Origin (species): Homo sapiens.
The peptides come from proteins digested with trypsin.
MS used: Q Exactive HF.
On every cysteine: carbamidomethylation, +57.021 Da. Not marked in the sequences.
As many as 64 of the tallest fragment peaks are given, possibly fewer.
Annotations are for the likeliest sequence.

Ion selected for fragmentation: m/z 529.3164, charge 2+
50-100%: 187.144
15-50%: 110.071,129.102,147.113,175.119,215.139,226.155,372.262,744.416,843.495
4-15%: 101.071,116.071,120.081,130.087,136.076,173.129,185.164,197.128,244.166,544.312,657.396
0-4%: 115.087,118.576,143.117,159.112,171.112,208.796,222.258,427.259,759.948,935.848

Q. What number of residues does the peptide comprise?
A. 10 residues long.

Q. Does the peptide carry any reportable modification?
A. No.

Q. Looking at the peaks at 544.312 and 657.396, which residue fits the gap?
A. That is a gap of 113.084, so it matches leucine or isoleucine (L/I) (residue mass 113.084).

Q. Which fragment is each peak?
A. y1-H2O at 129.10, y1-NH3 at 130.09, internal IG-CO at 143.12, y1 at 147.11, internal IG at 171.11, a2 at 187.14, b2-H2O at 197.13, b2 at 215.14, internal PK at 226.16, y3 at 372.26, y5 at 544.31, y6 at 657.40, y8 at 843.50

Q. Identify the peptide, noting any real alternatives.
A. TIVSIGDPKK
ID confidence: 99%

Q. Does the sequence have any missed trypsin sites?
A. 1 altogether: after K9.

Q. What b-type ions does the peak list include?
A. b2.

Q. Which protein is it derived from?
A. Serine/threonine-protein kinase PAK 2 (PAK2, Q13177), residues 238 to 247.

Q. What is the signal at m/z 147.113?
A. The peak at m/z 147.113 belongs to y1, i.e. the last residue (K), charge 1+.